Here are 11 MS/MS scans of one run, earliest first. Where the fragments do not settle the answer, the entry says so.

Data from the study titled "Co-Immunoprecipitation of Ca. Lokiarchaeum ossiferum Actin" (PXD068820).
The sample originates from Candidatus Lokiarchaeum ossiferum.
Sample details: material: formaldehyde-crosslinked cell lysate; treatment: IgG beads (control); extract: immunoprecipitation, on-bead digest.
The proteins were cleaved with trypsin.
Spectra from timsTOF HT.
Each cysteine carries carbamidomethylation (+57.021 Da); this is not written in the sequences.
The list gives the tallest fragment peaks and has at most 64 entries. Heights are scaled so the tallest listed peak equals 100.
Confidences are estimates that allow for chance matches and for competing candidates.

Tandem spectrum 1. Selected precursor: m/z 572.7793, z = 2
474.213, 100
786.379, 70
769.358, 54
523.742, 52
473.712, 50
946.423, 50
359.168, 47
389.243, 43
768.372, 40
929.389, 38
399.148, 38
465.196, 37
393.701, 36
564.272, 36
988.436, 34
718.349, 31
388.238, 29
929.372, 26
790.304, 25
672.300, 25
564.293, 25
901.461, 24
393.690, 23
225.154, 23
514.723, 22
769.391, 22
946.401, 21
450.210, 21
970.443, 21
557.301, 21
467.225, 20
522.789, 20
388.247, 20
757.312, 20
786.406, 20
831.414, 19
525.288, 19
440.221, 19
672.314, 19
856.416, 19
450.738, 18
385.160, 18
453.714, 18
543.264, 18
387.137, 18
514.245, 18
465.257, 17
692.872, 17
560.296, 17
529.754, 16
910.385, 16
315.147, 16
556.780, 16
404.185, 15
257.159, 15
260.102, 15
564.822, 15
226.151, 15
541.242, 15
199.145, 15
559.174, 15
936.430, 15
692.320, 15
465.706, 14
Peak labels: 786.379 = y(7); 769.358 = y(7)-17; 473.712 = y(8)^2; 946.423 = y(8); 359.168 = b(3); 768.372 = y(7)-18; 929.389 = y(8)-17; 465.196 = y(8)-17^2; 393.701 = y(7)^2; 564.272 = p-17^2; 388.238 = y(3); 672.300 = y(6)-17; 514.723 = y(9)-17^2; 970.443 = b(9); 757.312 = b(7); 543.264 = y(5)-17; 514.245 = y(9)-18^2; 560.296 = y(5); 199.145 = b(2)
Candidate peptides: {"VVCPEGDGRR": 0.95}
Bonds covered: 5 of 9
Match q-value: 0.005
Specificity: one end was not made by the enzyme
Residues the ladder does not order: P4-E5, G6-D7, G8-R9

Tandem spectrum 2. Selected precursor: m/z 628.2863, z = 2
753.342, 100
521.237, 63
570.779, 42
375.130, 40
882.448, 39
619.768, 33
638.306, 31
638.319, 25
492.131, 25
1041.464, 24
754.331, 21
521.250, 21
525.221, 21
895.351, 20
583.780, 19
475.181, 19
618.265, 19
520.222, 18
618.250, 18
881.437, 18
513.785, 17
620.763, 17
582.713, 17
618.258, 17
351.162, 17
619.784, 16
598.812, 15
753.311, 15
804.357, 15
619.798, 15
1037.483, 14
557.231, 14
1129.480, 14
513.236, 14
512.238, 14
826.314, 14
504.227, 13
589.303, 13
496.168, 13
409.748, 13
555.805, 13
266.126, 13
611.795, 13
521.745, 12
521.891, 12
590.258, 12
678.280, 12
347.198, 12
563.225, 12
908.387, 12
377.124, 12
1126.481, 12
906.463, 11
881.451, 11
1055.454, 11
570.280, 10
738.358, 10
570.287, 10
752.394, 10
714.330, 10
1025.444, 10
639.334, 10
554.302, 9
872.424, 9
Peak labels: 753.342 = y(6); 521.237 = y(8)^2; 570.779 = y(9)^2; 375.130 = b(3); 619.768 = p-17^2; 638.319 = y(5); 1041.464 = y(8); 881.437 = y(7); 618.258 = b(5); 512.238 = y(8)-18^2; 590.258 = a(5); 347.198 = y(3)
Candidate peptides: {"DVCKN(deam)YQEAK": 0.98}
Bonds covered: 6 of 9
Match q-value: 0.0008
Residues the ladder does not order: Y6-Q7, E8-K10

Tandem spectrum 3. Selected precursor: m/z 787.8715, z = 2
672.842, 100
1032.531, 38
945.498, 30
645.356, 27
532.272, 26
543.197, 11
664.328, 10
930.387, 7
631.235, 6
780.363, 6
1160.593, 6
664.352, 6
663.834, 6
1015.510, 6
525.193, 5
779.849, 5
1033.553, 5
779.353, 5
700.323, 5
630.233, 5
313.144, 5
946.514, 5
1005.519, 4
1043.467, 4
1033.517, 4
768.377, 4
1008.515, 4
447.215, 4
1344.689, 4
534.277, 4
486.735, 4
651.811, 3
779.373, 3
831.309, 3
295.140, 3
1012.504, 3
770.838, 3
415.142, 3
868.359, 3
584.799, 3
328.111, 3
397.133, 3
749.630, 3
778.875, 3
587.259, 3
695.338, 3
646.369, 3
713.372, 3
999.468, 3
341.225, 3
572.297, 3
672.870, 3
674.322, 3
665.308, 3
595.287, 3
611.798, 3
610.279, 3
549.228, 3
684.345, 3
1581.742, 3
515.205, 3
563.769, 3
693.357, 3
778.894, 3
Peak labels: none made
Candidate peptides: no peptide assigned

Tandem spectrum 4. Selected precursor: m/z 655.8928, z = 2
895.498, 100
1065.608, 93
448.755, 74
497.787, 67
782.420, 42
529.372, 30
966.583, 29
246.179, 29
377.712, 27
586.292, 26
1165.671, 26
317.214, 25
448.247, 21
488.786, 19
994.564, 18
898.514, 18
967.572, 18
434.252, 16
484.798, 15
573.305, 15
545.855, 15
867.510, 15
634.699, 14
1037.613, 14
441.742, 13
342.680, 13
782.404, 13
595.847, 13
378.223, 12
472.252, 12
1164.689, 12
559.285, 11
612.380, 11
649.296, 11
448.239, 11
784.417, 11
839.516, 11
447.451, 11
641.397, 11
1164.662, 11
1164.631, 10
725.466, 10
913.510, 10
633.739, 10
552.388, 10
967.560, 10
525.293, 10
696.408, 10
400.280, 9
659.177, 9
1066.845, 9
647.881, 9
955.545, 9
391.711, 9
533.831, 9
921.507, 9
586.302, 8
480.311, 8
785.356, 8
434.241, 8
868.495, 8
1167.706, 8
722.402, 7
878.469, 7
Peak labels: none made
Candidate peptides: unidentified

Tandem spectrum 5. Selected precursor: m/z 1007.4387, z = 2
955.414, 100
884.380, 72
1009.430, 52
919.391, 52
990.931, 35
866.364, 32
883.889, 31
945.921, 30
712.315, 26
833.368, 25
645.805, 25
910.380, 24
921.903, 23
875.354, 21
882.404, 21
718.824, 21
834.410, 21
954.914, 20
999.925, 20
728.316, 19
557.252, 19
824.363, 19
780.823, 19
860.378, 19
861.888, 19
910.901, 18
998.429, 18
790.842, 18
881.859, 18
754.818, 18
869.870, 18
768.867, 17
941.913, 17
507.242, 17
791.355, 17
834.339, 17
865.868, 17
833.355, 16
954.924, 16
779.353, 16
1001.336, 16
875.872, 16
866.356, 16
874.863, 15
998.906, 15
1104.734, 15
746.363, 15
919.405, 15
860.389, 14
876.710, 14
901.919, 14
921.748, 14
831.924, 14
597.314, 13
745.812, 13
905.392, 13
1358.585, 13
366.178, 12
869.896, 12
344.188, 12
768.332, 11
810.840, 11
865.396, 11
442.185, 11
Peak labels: 919.391 = b(17)^2; 883.889 = b(16)^2; 945.921 = b(18)-18^2; 910.380 = b(17)-18^2; 954.914 = b(18)^2; 824.363 = b(15)-18^2; 780.823 = b(14)-18^2; 860.378 = y(17)^2; 998.429 = p-18^2; 941.913 = y(18)^2; 507.242 = y(6); 833.355 = b(15)^2; 874.863 = b(16)-18^2; 998.906 = p-17^2; 442.185 = b(3)
Candidate peptides: {"MYFLTAHHCGMGTASTAAS": 0.80, "other": 0.20}

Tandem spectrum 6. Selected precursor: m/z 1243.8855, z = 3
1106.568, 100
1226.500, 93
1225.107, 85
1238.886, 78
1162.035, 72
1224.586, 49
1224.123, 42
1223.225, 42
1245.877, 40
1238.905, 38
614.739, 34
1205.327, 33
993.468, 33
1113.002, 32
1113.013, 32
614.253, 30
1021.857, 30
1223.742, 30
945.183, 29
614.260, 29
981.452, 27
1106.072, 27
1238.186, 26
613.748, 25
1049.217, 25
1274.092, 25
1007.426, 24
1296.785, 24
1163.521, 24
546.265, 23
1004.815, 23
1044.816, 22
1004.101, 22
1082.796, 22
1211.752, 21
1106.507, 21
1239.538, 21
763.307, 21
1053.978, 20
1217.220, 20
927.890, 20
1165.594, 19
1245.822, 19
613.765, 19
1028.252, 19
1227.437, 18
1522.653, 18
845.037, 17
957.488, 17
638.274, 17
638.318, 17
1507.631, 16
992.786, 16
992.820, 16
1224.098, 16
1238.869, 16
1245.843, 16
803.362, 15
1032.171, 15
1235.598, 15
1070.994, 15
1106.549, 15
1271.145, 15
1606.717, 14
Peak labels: 1226.500 = y(9)-18; 1162.035 = b(22)^2; 614.253 = y(9)-17^2; 1238.186 = p-17^3; 613.748 = y(9)-18^2; 1053.978 = b(20)-18^2; 803.362 = y(12)^2
Candidate peptides: {"MYFLTAHHCGM(ox)GTASTAASIVVYW(ox)NYQNSTCR": 0.10, "M(ox)YFLTAHHCGMGTASTAASIVVYW(ox)NYQNSTCR": 0.10, "other": 0.80}
Positional isomers that this scan does not fully resolve.

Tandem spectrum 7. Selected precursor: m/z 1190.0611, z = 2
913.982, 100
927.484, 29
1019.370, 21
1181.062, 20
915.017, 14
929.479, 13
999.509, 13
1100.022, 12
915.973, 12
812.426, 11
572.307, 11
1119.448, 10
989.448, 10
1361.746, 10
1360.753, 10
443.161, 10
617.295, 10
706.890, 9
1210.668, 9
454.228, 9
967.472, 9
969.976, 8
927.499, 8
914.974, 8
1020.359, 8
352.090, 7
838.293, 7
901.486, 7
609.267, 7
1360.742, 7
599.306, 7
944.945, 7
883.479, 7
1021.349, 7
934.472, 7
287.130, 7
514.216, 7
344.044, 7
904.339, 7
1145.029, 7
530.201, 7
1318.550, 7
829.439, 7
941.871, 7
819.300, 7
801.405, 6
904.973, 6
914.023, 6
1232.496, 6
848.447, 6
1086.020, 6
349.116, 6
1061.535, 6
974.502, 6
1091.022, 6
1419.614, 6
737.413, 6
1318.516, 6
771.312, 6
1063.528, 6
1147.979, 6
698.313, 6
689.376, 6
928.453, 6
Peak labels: none made
Candidate peptides: no confident match

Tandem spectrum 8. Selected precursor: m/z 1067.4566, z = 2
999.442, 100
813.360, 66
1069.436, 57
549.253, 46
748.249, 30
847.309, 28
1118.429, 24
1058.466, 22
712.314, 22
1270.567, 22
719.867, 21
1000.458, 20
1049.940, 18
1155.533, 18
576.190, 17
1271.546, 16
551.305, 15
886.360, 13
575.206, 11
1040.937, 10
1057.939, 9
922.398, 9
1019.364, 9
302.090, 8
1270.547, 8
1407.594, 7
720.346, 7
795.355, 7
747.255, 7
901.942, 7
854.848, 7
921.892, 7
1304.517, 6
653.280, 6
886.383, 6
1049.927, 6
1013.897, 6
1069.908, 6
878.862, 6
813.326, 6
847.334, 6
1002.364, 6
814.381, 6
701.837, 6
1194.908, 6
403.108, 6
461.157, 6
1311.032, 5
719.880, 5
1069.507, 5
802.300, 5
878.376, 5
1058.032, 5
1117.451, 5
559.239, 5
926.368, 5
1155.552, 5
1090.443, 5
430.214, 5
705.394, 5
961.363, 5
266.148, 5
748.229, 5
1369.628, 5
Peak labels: 999.442 = y(8); 813.360 = y(7); 549.253 = y(5); 748.249 = b(7)-17; 847.309 = b(8)-17; 1118.429 = b(11)-17; 712.314 = y(6); 1270.567 = y(11); 1155.533 = y(10); 576.190 = b(5)-17; 886.360 = y(16)^2; 575.206 = b(5)-18; 922.398 = y(17)^2 M+1; 1019.364 = b(10)-17; 795.355 = y(7)-18; 747.255 = b(7)-18; 921.892 = y(17)^2; 1304.517 = b(12)-17; 403.108 = N(deam)DN(deam)G internal; 1117.451 = b(11)-18; 961.363 = b(9)-18; 1369.628 = y(12)
Candidate peptides: {"QYAN(deam)DN(deam)GVDGVWTYDDATK": 0.95}
Bonds covered: 9 of 18
Residues the ladder does not order: Q1-Y2, N4-G7, G10-V11, D15-K19

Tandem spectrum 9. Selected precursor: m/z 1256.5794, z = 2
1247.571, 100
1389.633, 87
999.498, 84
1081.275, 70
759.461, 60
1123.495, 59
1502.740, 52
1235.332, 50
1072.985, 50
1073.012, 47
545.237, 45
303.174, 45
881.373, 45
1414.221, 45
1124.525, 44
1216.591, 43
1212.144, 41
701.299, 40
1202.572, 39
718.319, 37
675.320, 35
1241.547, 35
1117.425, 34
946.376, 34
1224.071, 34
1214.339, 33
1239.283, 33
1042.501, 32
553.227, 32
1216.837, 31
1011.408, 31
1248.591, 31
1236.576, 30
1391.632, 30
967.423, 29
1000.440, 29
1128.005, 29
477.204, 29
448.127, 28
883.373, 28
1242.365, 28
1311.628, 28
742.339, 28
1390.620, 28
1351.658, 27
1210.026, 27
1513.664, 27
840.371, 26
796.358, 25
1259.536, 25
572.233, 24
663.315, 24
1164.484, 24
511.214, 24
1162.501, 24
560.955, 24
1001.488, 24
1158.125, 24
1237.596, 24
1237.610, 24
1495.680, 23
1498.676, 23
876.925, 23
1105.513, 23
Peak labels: 1247.571 = p-18^2; 1389.633 = y(11); 999.498 = y(8); 1123.495 = b(9); 1502.740 = y(12); 303.174 = y(2); 881.373 = b(7); 701.299 = b(6)-17; 718.319 = b(6); 553.227 = b(5)-18; 1236.576 = b(10); 1128.005 = y(18)^2; 1513.664 = b(12); 1259.536 = y(10)-17; 511.214 = AFYE internal; 1162.501 = y(9); 1495.680 = b(12)-18; 1105.513 = b(9)-18
Candidate peptides: {"EQQNAFYEILNM(diox)PNLNEEQR": 0.30, "other": 0.70}

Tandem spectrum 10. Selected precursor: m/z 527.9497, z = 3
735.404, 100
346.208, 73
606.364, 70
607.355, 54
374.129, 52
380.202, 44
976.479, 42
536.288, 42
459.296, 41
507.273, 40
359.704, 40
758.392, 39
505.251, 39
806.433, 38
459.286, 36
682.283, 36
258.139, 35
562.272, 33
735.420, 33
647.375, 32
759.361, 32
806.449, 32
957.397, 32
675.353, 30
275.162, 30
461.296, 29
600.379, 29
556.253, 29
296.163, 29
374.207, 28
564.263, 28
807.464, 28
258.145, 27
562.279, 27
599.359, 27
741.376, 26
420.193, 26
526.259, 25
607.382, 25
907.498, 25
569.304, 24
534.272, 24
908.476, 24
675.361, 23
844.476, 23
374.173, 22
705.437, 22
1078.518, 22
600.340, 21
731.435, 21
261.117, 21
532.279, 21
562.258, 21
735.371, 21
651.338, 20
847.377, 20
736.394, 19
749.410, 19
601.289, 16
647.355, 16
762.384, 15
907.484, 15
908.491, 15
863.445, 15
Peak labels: 735.404 = y(6); 346.208 = y(3); 606.364 = y(5); 976.479 = b(9); 459.296 = y(4); 758.392 = b(7)-18; 505.251 = b(4); 806.433 = y(7); 562.272 = b(5); 675.353 = b(6); 374.207 = b(3); 258.145 = y(2)-17; 534.272 = a(5); 647.355 = a(6); 907.484 = y(8); 908.491 = y(8) M+1
Candidate peptides: {"PYIMGLTAEFLAQK": 0.99}
Bonds covered: 9 of 13
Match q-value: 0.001
Residues the ladder does not order: P1-I3, A12-K14

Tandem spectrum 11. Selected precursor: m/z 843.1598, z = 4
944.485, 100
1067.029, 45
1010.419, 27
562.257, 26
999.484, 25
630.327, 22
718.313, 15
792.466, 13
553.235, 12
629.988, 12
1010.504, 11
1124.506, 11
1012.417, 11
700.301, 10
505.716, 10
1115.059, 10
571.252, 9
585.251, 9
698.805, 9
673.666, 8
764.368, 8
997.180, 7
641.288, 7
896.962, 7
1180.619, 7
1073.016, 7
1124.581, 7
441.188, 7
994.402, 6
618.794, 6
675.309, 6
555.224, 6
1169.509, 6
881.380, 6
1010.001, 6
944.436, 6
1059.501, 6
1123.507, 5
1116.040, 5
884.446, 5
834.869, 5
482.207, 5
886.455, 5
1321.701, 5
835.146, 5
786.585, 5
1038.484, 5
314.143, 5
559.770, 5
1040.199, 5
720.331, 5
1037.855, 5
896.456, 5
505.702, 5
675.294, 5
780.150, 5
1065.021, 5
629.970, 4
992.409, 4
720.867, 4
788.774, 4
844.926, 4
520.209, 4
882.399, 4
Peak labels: 944.485 = y(16)^2; 1067.029 = y(18)^2; 1010.419 = b(8); 630.327 = y(16)^3 M+1; 718.313 = b(6); 792.466 = y(7); 553.235 = b(5)-18; 629.988 = y(16)^3; 1010.504 = y(17)^2 M+1; 1124.506 = b(9) M+1; 700.301 = b(6)-18; 1115.059 = y(19)-17^2; 571.252 = b(5); 673.666 = y(17)^3; 881.380 = b(7); 1010.001 = y(17)^2; 1123.507 = b(9); 884.446 = y(22)^3; 482.207 = b(4)-18; 1037.855 = y(26)^3; 992.409 = b(8)-18
Candidate peptides: {"EQQNAFYEILNMPN(deam)LNEEQRNGFIQSLK with an M+1 precursor": 0.35, "EQQNAFYEILNMPNLN(deam)EEQRNGFIQSLK with an M+1 precursor": 0.30, "EQQNAFYEILN(deam)MPNLNEEQRN(deam)GFIQSLK": 0.10, "other": 0.25}